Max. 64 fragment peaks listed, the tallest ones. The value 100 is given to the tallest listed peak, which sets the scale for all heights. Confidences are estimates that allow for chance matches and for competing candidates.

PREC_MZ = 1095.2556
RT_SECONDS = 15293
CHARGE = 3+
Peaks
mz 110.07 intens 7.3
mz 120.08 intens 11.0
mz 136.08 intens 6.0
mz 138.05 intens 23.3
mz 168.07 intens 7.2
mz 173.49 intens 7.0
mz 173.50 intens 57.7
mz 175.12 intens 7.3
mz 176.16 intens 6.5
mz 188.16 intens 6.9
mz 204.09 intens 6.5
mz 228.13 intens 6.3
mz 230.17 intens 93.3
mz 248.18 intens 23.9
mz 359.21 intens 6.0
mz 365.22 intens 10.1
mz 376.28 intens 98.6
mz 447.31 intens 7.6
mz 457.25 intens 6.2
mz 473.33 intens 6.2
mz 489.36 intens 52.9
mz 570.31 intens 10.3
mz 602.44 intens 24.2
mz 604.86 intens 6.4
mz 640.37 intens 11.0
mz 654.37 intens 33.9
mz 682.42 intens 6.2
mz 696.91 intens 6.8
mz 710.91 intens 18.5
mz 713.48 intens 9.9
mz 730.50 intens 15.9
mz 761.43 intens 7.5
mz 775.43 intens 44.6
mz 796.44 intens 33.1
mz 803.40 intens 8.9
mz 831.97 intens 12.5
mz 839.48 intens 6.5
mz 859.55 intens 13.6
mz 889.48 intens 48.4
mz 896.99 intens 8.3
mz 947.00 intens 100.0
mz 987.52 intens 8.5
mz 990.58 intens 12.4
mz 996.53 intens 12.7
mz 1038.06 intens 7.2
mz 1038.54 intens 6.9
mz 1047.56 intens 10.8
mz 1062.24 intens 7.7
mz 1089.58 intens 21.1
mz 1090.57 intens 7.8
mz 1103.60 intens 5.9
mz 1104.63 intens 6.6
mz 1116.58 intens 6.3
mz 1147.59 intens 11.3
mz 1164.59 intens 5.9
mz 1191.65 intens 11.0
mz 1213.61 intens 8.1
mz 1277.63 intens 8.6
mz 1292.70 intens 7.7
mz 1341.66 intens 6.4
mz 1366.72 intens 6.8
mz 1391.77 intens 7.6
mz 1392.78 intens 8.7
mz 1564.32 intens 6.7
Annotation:
m/z 120.08: F immonium
m/z 230.17: cleaved tag
m/z 359.21: b1
m/z 376.28: y1
m/z 489.36: y2
m/z 602.44: y3
m/z 654.37: b6++
m/z 710.91: b7++
m/z 713.48: y4-NH3
m/z 730.50: y4
m/z 775.43: b8++
m/z 803.40: b4
m/z 831.97: b9++
m/z 859.55: y5
m/z 889.48: b10++
m/z 947.00: b11++
m/z 987.52: b12-H2O++
m/z 990.58: y6
m/z 996.53: b12++
m/z 1038.06: b13-H2O++
m/z 1038.54: b13-NH3++
m/z 1089.58: parent-NH3+++
m/z 1090.57: b14++
m/z 1104.63: y7
m/z 1147.59: b15++
m/z 1191.65: y8
m/z 1277.63: b17++
m/z 1292.70: y9
m/z 1341.66: b18++
m/z 1391.77: y10
m/z 1392.78: y10 M+1
Proposed peptide: (+229.16)-EK(+100.02)SEFK(+229.16)LELDDVTSNMEQIIK(+229.16)
Reliability: fair, 80%

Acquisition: The sample originates from Sus scrofa domesticus. Experimental condition: strain: Large White; material: myocardial tissue. The proteins were cleaved with trypsin. Recorded with HCD fragmentation (instrument: Orbitrap Fusion).